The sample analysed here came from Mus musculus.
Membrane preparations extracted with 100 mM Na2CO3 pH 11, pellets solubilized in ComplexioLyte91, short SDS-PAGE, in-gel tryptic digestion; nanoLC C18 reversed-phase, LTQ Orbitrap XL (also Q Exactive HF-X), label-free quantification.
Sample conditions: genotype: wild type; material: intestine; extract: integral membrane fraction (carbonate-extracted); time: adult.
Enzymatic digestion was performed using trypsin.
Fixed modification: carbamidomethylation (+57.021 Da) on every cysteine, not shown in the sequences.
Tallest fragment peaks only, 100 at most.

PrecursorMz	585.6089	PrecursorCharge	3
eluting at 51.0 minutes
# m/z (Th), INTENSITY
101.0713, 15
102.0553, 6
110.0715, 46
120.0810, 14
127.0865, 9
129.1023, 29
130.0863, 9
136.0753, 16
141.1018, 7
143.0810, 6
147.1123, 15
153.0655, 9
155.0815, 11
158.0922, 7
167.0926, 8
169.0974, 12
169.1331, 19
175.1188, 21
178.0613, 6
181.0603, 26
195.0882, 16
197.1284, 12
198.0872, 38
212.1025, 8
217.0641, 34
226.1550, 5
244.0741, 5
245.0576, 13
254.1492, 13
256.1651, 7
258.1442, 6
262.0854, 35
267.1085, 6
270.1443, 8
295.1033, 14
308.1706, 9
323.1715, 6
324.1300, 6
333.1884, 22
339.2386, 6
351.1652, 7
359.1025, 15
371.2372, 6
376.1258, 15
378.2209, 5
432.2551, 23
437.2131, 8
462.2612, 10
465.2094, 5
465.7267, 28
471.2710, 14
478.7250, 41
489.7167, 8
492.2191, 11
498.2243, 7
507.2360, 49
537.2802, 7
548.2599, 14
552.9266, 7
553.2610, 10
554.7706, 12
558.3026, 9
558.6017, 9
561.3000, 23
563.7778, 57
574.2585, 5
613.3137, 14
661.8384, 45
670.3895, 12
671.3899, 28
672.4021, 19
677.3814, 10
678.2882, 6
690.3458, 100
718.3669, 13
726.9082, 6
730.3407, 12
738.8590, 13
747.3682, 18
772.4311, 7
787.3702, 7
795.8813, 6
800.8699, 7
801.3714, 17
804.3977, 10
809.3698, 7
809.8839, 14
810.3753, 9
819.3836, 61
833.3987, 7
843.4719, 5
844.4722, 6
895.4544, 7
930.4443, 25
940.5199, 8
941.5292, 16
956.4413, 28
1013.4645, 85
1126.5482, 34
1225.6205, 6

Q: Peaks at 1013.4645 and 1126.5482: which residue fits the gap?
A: The interval measures 113.0837 and matches leucine or isoleucine (L/I), residue mass 113.0841.

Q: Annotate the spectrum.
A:
| m/z | ion |
|---|---|
| 102.0553 | Imm-E |
| 110.0715 | Imm-H |
| 127.0865 | internal GP-CO |
| 155.0815 | internal GP |
| 158.0922 | y1-NH3 |
| 167.0926 | internal GH-CO |
| 169.1331 | internal PV-CO |
| 175.1188 | y1 |
| 195.0882 | internal GH |
| 197.1284 | internal PV |
| 198.0872 | b2-CH4SO |
| 244.0741 | b2-H2O |
| 245.0576 | b2-NH3 |
| 254.1492 | internal GPV |
| 258.1442 | internal VGT |
| 262.0854 | b2 |
| 267.1085 | internal HE |
| 308.1706 | internal LGH |
| 324.1300 | internal GHE |
| 333.1884 | y3 |
| 359.1025 | b3-NH3 |
| 376.1258 | b3 |
| 432.2551 | y4 |
| 437.2131 | internal LGHE |
| 478.7250 | y8²⁺ |
| 507.2360 | y9²⁺ |
| 554.7706 | y10-H2O²⁺ |
| 561.3000 | y5 |
| 563.7778 | y10²⁺ |
| 613.3137 | y11²⁺ |
| 661.8384 | y12²⁺ |
| 690.3458 | y6 |
| 738.8590 | y14-NH3²⁺ |
| 747.3682 | y14²⁺ |
| 795.8813 | y15-NH3²⁺ |
| 801.3714 | y7-H2O |
| 804.3977 | y15²⁺ |
| 819.3836 | y7 |
| 956.4413 | y8 |
| 1013.4645 | y9 |
| 1126.5482 | y10 |
| 1225.6205 | y11 |

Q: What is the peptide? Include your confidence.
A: M(+15.99)NNGPVLGHEEEVGTR
Chance of being right: 99%